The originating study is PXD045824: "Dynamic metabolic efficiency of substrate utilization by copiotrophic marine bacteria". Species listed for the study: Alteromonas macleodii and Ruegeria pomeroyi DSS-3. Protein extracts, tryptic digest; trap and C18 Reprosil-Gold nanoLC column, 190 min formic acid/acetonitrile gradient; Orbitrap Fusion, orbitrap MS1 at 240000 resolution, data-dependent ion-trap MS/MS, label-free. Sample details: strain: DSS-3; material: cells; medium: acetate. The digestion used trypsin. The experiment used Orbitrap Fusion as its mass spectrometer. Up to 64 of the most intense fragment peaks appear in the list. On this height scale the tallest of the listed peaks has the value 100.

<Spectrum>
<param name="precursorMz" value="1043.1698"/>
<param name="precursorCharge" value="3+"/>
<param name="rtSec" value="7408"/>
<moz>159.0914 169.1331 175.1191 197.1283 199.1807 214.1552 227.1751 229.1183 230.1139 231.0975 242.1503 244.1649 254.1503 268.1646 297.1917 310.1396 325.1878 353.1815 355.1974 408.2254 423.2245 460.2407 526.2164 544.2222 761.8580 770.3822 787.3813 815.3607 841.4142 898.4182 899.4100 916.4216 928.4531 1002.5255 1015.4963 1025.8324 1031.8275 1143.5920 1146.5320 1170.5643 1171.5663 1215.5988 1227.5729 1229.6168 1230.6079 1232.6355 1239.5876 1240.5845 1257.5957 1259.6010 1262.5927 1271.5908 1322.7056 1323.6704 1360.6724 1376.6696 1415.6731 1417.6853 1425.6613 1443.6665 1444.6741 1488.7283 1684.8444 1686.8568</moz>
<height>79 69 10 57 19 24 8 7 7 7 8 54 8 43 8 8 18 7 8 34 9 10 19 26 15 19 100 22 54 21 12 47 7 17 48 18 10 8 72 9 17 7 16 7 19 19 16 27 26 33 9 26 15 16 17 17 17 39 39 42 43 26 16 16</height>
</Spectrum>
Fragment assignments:
m/z 244.16: y_2+ +PK
m/z 460.24: y_4+ +SE
m/z 787.38: y_7+ +PTE
m/z 916.42: y_8+ +E
m/z 1015.50: y_9+ +V
m/z 1146.53: y_10+ +M
m/z 1259.60: y_11+ +L
m/z 1360.67: y_12+ +T
m/z 1417.69: y_13+ +G
m/z 1488.73: y_14+ +A
m/z 1684.84: y_16+ +PV
m/z 227.18: b_2+ +LI
m/z 770.38: b_7+
m/z 841.41: b_8+ +A
m/z 1170.56: b_11+ +PTM
m/z 1257.60: b_12+ +S
m/z 1443.67: b_13+ +W
m/z 355.20: y_3-H2O+
m/z 898.42: y_8-H2O+
m/z 899.41: y_8-NH3+
m/z 1239.59: b_12-H2O+
m/z 1425.66: b_13-H2O+
m/z 761.86: b_14-H2O++
m/z 199.18: a_2+
m/z 1415.67: a_13+
m/z 169.13: PV-CO internal
m/z 197.13: PV internal
m/z 229.12: ID internal
m/z 230.11: AGT internal
m/z 231.10: TE internal
m/z 268.16: PVA internal
m/z 325.19: PVAG internal
m/z 544.22: PTESE internal
m/z 159.09: Imm-W
m/z 1444.67: b_13+ isotope
Ranked matches:
- LIDSGFHAPTMSWPVAGTLMVEPTESEPK | almost certain
Modified residues: none
Formula: C140H215N33O44S2
Bond coverage: 16 of 28
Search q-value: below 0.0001
Source protein: Glycine dehydrogenase (decarboxylating) (gcvP, Q5LLG8)
Residues: 826-854
Species: Ruegeria pomeroyi
Precursor neutral mass: 3126.488 Da
Residues the ladder does not order: D3-H7, P9-M11, P14-V15, P23-E25, S26-E27, P28-K29